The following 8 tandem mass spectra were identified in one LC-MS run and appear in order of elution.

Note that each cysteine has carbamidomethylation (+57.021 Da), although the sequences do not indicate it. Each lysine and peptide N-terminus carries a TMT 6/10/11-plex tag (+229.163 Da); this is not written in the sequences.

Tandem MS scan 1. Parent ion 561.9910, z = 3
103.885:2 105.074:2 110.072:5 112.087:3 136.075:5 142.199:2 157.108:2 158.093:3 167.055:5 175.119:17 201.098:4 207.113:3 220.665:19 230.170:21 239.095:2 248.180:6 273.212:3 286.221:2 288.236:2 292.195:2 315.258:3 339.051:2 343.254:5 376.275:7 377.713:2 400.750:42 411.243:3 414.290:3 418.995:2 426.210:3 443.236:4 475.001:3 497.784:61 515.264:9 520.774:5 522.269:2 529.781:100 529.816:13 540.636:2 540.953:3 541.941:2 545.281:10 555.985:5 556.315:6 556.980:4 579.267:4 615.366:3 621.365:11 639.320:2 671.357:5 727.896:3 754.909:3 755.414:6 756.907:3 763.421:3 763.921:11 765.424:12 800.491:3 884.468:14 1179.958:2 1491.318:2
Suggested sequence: IANSGPDKPGNR (99%)
Mods: only the fixed ones
Monoisotopic mass: 1682.9470 Da
Matched intensity: 43%
Neutral mass: 1682.951 Da
Residues whose order the peaks leave open: N3-S4, G5-D7, P9-N11
Assigned peaks:
103.885 2 ?
105.074 2 ?
110.072 5 ?
112.087 3 immonium R-NH3
136.075 5 ?
142.199 2 ?
157.108 2 y1-H2O
158.093 3 y1-NH3
167.055 5 ?
175.119 17 y1
201.098 4 ?
207.113 3 ?
220.665 19 ?
230.170 21 whole tag
239.095 2 ?
248.180 6 ?
273.212 3 ?
286.221 2 ?
288.236 2 ?
292.195 2 ?
315.258 3 a1
339.051 2 ?
343.254 5 b1
376.275 7 ?
377.713 2 ?
400.750 42 y5++
411.243 3 ?
414.290 3 b2
418.995 2 ?
426.210 3 y4-NH3
443.236 4 y4
475.001 3 ?
497.784 61 y7-H2O++
515.264 9 ?
520.774 5 ?
522.269 2 ?
529.781 100 ?
529.816 13 ?
540.636 2 ?
540.953 3 ?
541.941 2 ?
545.281 10 ?
555.985 5 p-H2O+++
556.315 6 p-NH3+++
556.980 4 ?
579.267 4 ?
615.366 3 b4
621.365 11 b8++
639.320 2 ?
671.357 5 y11++
727.896 3 ?
754.909 3 ?
755.414 6 ?
756.907 3 ?
763.421 3 ?
763.921 11 ?
765.424 12 ?
800.491 3 y5
884.468 14 b7
1179.958 2 ?
1491.318 2 ?

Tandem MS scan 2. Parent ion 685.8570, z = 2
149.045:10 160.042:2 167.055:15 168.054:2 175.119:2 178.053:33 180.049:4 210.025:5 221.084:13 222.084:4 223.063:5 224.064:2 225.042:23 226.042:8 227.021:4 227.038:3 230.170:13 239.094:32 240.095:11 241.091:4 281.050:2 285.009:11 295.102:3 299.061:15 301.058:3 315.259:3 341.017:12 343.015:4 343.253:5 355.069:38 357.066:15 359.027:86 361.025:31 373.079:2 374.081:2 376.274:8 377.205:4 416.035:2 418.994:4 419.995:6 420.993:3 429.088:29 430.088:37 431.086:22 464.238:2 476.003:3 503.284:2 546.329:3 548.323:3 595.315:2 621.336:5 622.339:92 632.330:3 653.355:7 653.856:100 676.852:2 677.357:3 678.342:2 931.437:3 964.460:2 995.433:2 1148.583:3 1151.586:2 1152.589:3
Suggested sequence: ICETM[Oxidation]DK (90%)
Mods: oxidation on M5
Monoisotopic mass: 1369.6987 Da
Matched intensity: 18%
Neutral mass: 1369.699 Da
Residues whose order the peaks leave open: T4-D6
Assigned peaks:
149.045 10 ?
160.042 2 ?
167.055 15 ?
168.054 2 ?
175.119 2 ?
178.053 33 ?
180.049 4 ?
210.025 5 ?
221.084 13 ?
222.084 4 ?
223.063 5 ?
224.064 2 ?
225.042 23 ?
226.042 8 ?
227.021 4 ?
227.038 3 ?
230.170 13 whole tag
239.094 32 ?
240.095 11 ?
241.091 4 ?
281.050 2 ?
285.009 11 ?
295.102 3 ?
299.061 15 ?
301.058 3 ?
315.259 3 a1
341.017 12 ?
343.015 4 ?
343.253 5 b1
355.069 38 ?
357.066 15 ?
359.027 86 ?
361.025 31 ?
373.079 2 ?
374.081 2 ?
376.274 8 y1
377.205 4 ?
416.035 2 ?
418.994 4 ?
419.995 6 ?
420.993 3 ?
429.088 29 ?
430.088 37 ?
431.086 22 ?
464.238 2 ?
476.003 3 ?
503.284 2 b2
546.329 3 ?
548.323 3 ?
595.315 2 ?
621.336 5 ?
622.339 92 ?
632.330 3 b3
653.355 7 ?
653.856 100 p-CH4SO++
676.852 2 p-H2O++
677.357 3 ?
678.342 2 ?
931.437 3 b6-CH4SO
964.460 2 y6-CH4SO
995.433 2 b6
1148.583 3 ?
1151.586 2 ?
1152.589 3 ?

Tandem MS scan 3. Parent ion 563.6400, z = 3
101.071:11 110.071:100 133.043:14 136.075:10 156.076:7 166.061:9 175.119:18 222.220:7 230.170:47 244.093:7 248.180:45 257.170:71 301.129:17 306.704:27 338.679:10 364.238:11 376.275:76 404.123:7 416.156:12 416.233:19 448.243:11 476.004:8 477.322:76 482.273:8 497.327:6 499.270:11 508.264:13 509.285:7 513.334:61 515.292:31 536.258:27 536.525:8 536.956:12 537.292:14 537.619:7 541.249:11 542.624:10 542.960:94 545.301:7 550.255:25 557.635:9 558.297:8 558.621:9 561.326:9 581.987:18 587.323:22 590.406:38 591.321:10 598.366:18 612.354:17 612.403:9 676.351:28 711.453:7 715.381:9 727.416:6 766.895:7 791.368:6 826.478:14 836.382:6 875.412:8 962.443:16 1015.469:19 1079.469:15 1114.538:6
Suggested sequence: EIDQCSHITK (99%)
Mods: only the fixed ones
Monoisotopic mass: 1687.8969 Da
Matched intensity: 37%
Neutral mass: 1687.898 Da
Residues whose order the peaks leave open: E1-D3
Assigned peaks:
101.071 11 immonium Q
110.071 100 immonium H
133.043 14 immonium C(cam)
136.075 10 ?
156.076 7 ?
166.061 9 ?
175.119 18 ?
222.220 7 ?
230.170 47 whole tag
244.093 7 ?
248.180 45 ?
257.170 71 ?
301.129 17 ?
306.704 27 ?
338.679 10 ?
364.238 11 y4++
376.275 76 y1
404.123 7 internal DQC
416.156 12 ?
416.233 19 ?
448.243 11 ?
476.004 8 ?
477.322 76 y2
482.273 8 ?
497.327 6 ?
499.270 11 ?
508.264 13 ?
509.285 7 ?
513.334 61 ?
515.292 31 ?
536.258 27 ?
536.525 8 ?
536.956 12 ?
537.292 14 ?
537.619 7 ?
541.249 11 b7-H2O++
542.624 10 ?
542.960 94 ?
545.301 7 ?
550.255 25 b7++
557.635 9 p-H2O+++
558.297 8 ?
558.621 9 ?
561.326 9 ?
581.987 18 ?
587.323 22 b3
590.406 38 y3
591.321 10 ?
598.366 18 ?
612.354 17 ?
612.403 9 ?
676.351 28 ?
711.453 7 ?
715.381 9 b4
727.416 6 ?
766.895 7 ?
791.368 6 ?
826.478 14 ?
836.382 6 ?
875.412 8 b5
962.443 16 b6
1015.469 19 ?
1079.469 15 ?
1114.538 6 ?
Likely co-fragmented peptide: AM[Oxidation]IDCQDVHK (3+, m/z 564.29): b2 448.24, y2 513.33, b3 561.33, y3 612.40, b4 676.35, b5 836.38, b7 1079.47

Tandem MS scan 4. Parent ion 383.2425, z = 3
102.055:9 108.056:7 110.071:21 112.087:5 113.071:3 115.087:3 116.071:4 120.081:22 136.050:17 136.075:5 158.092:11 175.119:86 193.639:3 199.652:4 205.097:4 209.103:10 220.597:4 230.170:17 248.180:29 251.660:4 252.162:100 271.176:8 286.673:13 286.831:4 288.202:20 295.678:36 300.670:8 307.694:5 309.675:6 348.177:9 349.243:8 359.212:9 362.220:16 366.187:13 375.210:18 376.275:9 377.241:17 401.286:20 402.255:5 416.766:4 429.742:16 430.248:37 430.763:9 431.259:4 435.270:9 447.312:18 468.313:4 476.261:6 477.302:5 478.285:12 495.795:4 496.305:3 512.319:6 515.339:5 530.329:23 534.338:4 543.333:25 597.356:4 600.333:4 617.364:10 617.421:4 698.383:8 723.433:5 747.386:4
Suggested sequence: RVEVFLR (99%)
Mods: only the fixed ones
Monoisotopic mass: 1146.7076 Da
Matched intensity: 28%
Neutral mass: 1146.706 Da
Residues whose order the peaks leave open: V2-E3
Assigned peaks:
102.055 9 immonium E
108.056 7 ?
110.071 21 ?
112.087 5 immonium R-NH3
113.071 3 ?
115.087 3 ?
116.071 4 ?
120.081 22 immonium F
136.050 17 ?
136.075 5 ?
158.092 11 y1-NH3
175.119 86 y1
193.639 3 b1++
199.652 4 ?
205.097 4 ?
209.103 10 ?
220.597 4 ?
230.170 17 whole tag
248.180 29 ?
251.660 4 ?
252.162 100 ?
271.176 8 y2-NH3
286.673 13 ?
286.831 4 ?
288.202 20 y2
295.678 36 ?
300.670 8 ?
307.694 5 b3++
309.675 6 ?
348.177 9 ?
349.243 8 ?
359.212 9 ?
362.220 16 ?
366.187 13 ?
375.210 18 ?
376.275 9 ?
377.241 17 p-H2O+++
401.286 20 ?
402.255 5 ?
416.766 4 ?
429.742 16 ?
430.248 37 ?
430.763 9 b5++
431.259 4 ?
435.270 9 y3
447.312 18 ?
468.313 4 b2-NH3
476.261 6 ?
477.302 5 ?
478.285 12 ?
495.795 4 ?
496.305 3 ?
512.319 6 ?
515.339 5 ?
530.329 23 ?
534.338 4 y4
543.333 25 ?
597.356 4 b3-NH3
600.333 4 ?
617.364 10 ?
617.421 4 ?
698.383 8 ?
723.433 5 ?
747.386 4 ?

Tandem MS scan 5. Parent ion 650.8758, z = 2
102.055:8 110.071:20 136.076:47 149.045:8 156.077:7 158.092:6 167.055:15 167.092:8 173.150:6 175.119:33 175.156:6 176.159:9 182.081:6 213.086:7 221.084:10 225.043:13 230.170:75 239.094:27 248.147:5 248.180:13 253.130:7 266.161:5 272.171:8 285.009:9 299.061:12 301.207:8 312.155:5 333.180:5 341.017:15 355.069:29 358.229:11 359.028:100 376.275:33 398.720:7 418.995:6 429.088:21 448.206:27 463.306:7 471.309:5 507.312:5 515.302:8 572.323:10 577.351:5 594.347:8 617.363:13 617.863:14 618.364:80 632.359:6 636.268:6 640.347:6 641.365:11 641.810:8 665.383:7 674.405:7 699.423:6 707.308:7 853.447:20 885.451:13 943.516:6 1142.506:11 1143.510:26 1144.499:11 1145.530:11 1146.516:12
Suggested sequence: QLVEIANER (90%)
Mods: only the fixed ones
Monoisotopic mass: 1299.7350 Da
Matched intensity: 16%
Neutral mass: 1299.737 Da
Residues whose order the peaks leave open: V3-E4, I5-E8
Assigned peaks:
102.055 8 immonium E
110.071 20 ?
136.076 47 ?
149.045 8 ?
156.077 7 ?
158.092 6 y1-NH3
167.055 15 ?
167.092 8 ?
173.150 6 ?
175.119 33 y1
175.156 6 ?
176.159 9 ?
182.081 6 ?
213.086 7 ?
221.084 10 ?
225.043 13 ?
230.170 75 whole tag
239.094 27 ?
248.147 5 ?
248.180 13 ?
253.130 7 ?
266.161 5 ?
272.171 8 ?
285.009 9 ?
299.061 12 ?
301.207 8 ?
312.155 5 ?
333.180 5 ?
341.017 15 ?
355.069 29 ?
358.229 11 b1
359.028 100 ?
376.275 33 ?
398.720 7 ?
418.995 6 ?
429.088 21 ?
448.206 27 ?
463.306 7 ?
471.309 5 b2
507.312 5 ?
515.302 8 ?
572.323 10 ?
577.351 5 ?
594.347 8 ?
617.363 13 ?
617.863 14 ?
618.364 80 ?
632.359 6 ?
636.268 6 ?
640.347 6 ?
641.365 11 ?
641.810 8 ?
665.383 7 ?
674.405 7 ?
699.423 6 b4
707.308 7 ?
853.447 20 ?
885.451 13 ?
943.516 6 y8
1142.506 11 ?
1143.510 26 ?
1144.499 11 ?
1145.530 11 ?
1146.516 12 ?

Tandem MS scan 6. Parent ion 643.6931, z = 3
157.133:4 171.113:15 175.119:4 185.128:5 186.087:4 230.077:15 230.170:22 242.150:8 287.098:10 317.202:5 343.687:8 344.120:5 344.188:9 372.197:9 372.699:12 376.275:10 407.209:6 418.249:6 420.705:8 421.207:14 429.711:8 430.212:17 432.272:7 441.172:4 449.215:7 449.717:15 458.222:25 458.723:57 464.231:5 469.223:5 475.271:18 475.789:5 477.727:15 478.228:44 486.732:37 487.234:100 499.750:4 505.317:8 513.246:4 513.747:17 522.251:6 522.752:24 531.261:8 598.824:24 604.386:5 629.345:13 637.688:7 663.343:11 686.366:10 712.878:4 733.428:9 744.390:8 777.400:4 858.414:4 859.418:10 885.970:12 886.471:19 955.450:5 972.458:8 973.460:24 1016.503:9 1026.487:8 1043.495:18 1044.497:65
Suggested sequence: FKESMDEVEK (90%)
Mods: only the fixed ones
Monoisotopic mass: 1928.0534 Da
Matched intensity: 13%
Neutral mass: 1928.057 Da
Residues whose order the peaks leave open: F1-E3, M5-D6
Assigned peaks:
157.133 4 ?
171.113 15 ?
175.119 4 ?
185.128 5 ?
186.087 4 ?
230.077 15 ?
230.170 22 whole tag
242.150 8 ?
287.098 10 ?
317.202 5 ?
343.687 8 ?
344.120 5 ?
344.188 9 ?
372.197 9 ?
372.699 12 ?
376.275 10 y1
407.209 6 ?
418.249 6 ?
420.705 8 ?
421.207 14 ?
429.711 8 ?
430.212 17 ?
432.272 7 b3++
441.172 4 ?
449.215 7 ?
449.717 15 ?
458.222 25 ?
458.723 57 ?
464.231 5 ?
469.223 5 ?
475.271 18 ?
475.789 5 b4++
477.727 15 ?
478.228 44 ?
486.732 37 ?
487.234 100 ?
499.750 4 ?
505.317 8 y2
513.246 4 ?
513.747 17 ?
522.251 6 ?
522.752 24 ?
531.261 8 ?
598.824 24 b6++
604.386 5 y3
629.345 13 ?
637.688 7 p-H2O+++
663.343 11 b7++
686.366 10 ?
712.878 4 b8++
733.428 9 y4
744.390 8 ?
777.400 4 b9++
858.414 4 ?
859.418 10 ?
885.970 12 ?
886.471 19 ?
955.450 5 ?
972.458 8 ?
973.460 24 ?
1016.503 9 ?
1026.487 8 ?
1043.495 18 ?
1044.497 65 ?

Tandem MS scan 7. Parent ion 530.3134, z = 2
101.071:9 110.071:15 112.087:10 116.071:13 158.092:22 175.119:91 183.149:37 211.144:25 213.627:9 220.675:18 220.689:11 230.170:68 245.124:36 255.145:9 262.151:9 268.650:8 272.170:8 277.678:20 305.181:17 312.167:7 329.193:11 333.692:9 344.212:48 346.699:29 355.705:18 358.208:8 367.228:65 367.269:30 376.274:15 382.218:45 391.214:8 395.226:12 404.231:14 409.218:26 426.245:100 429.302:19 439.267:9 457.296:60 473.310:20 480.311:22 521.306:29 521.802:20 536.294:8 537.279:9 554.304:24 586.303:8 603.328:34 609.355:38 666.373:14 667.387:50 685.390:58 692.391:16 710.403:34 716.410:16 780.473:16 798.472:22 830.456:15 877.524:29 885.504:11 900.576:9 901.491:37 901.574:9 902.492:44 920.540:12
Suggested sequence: NLPMISR (98%)
Mods: only the fixed ones
Monoisotopic mass: 1058.6109 Da
Matched intensity: 36%
Neutral mass: 1058.612 Da
Residues whose order the peaks leave open: P3-M4
Assigned peaks:
101.071 9 ?
110.071 15 ?
112.087 10 immonium R-NH3
116.071 13 ?
158.092 22 y1-NH3
175.119 91 y1
183.149 37 ?
211.144 25 ?
213.627 9 ?
220.675 18 ?
220.689 11 ?
230.170 68 whole tag
245.124 36 y2-NH3
255.145 9 ?
262.151 9 y2
268.650 8 ?
272.170 8 ?
277.678 20 ?
305.181 17 ?
312.167 7 ?
329.193 11 ?
333.692 9 ?
344.212 48 b1
346.699 29 ?
355.705 18 ?
358.208 8 y3-NH3
367.228 65 ?
367.269 30 ?
376.274 15 ?
382.218 45 ?
391.214 8 ?
395.226 12 ?
404.231 14 ?
409.218 26 ?
426.245 100 ?
429.302 19 a2
439.267 9 ?
457.296 60 b2
473.310 20 ?
480.311 22 ?
521.306 29 p-H2O++
521.802 20 p-NH3++
536.294 8 ?
537.279 9 ?
554.304 24 ?
586.303 8 y5-NH3
603.328 34 y5
609.355 38 ?
666.373 14 ?
667.387 50 ?
685.390 58 b4
692.391 16 ?
710.403 34 ?
716.410 16 y6
780.473 16 ?
798.472 22 b5
830.456 15 ?
877.524 29 ?
885.504 11 b6
900.576 9 ?
901.491 37 ?
901.574 9 ?
902.492 44 ?
920.540 12 ?

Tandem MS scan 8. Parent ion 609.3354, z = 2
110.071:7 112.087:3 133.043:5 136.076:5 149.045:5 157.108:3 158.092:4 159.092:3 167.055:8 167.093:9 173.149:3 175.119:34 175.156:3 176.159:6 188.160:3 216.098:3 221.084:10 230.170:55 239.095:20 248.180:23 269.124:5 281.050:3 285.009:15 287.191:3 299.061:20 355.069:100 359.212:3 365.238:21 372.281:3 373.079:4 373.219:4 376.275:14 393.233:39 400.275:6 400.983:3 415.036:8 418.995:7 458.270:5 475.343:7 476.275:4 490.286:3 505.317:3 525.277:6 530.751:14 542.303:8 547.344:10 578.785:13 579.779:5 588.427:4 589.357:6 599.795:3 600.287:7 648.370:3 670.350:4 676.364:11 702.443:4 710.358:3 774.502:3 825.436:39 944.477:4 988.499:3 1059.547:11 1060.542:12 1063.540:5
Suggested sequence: YPWPGNVR (98%)
Mods: only the fixed ones
Monoisotopic mass: 1216.6556 Da
Matched intensity: 37%
Neutral mass: 1216.656 Da
Residues whose order the peaks leave open: P4-N6
Assigned peaks:
110.071 7 ?
112.087 3 immonium R-NH3
133.043 5 ?
136.076 5 immonium Y
149.045 5 ?
157.108 3 y1-H2O
158.092 4 y1-NH3
159.092 3 immonium W
167.055 8 ?
167.093 9 ?
173.149 3 ?
175.119 34 y1
175.156 3 ?
176.159 6 ?
188.160 3 ?
216.098 3 ?
221.084 10 ?
230.170 55 whole tag
239.095 20 ?
248.180 23 ?
269.124 5 internal PGN
281.050 3 ?
285.009 15 ?
287.191 3 ?
299.061 20 ?
355.069 100 ?
359.212 3 ?
365.238 21 a1
372.281 3 ?
373.079 4 ?
373.219 4 ?
376.275 14 ?
393.233 39 b1
400.275 6 ?
400.983 3 ?
415.036 8 ?
418.995 7 ?
458.270 5 ?
475.343 7 ?
476.275 4 ?
490.286 3 b2
505.317 3 ?
525.277 6 y5-NH3
530.751 14 ?
542.303 8 y5
547.344 10 ?
578.785 13 ?
579.779 5 ?
588.427 4 ?
589.357 6 ?
599.795 3 ?
600.287 7 ?
648.370 3 a3
670.350 4 ?
676.364 11 b3
702.443 4 ?
710.358 3 ?
774.502 3 ?
825.436 39 y7
944.477 4 b6
988.499 3 ?
1059.547 11 ?
1060.542 12 ?
1063.540 5 ?

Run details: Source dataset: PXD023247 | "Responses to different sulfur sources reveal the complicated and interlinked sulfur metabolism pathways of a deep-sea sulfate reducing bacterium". In terms of species, the sample is from Oceanidesulfovibrio marinus. Sample conditions: run type: fraction series; strain: CS1; material: cells. Digestion was done with trypsin. The instrument was Q Exactive Plus, and the fragmentation method was HCD.